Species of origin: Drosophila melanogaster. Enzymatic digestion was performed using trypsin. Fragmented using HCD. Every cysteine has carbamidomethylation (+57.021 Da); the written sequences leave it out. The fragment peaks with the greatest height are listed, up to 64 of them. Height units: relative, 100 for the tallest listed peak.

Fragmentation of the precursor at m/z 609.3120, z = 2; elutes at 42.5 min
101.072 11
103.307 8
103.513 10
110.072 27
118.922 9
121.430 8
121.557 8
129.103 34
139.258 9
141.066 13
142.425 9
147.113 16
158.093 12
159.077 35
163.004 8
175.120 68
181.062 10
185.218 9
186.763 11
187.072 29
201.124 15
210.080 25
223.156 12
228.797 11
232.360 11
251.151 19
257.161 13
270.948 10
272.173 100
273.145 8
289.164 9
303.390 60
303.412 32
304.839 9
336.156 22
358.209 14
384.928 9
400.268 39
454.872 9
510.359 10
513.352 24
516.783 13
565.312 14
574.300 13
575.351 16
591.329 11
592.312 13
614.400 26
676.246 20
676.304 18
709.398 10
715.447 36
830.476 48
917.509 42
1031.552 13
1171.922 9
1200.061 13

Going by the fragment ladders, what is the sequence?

The precursor ion at m/z 609.3120 carries charge 2+, so its neutral mass is 1216.609 Da.

y series, reading in from the C-terminus, initial value water plus a proton (19.018):
y1 175.120: +156.102 = R
y2 272.173: +97.053 = P
y3 400.268: +128.095 = K
y4 513.352: +113.084 = L/I
y5 614.400: +101.048 = T
y6 715.447: +101.047 = T
y7 830.476: +115.029 = D
y8 917.509: +87.033 = S
y9 1031.552: +114.043 = N
From: last y ion; to: whole peptide (MH+); difference: 186.06 = maybe W, or A + D, or E + G; order not shown

What the steps support is [186.06]NSDTTLKPR; they leave the rest open. I and L are not distinguished.

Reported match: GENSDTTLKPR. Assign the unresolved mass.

- GE: calculated 186.064, observed 186.06
The peptide's calculated mass is 1216.605 Da.

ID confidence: high, 99%
Assignments: 175.120 (y1), 272.173 (y2), 400.268 (y3), 513.352 (y4), 614.400 (y5), 715.447 (y6), 830.476 (y7), 917.509 (y8), 1031.552 (y9), 187.072 (b2), 158.093 (y1-NH3), 159.077 (a2)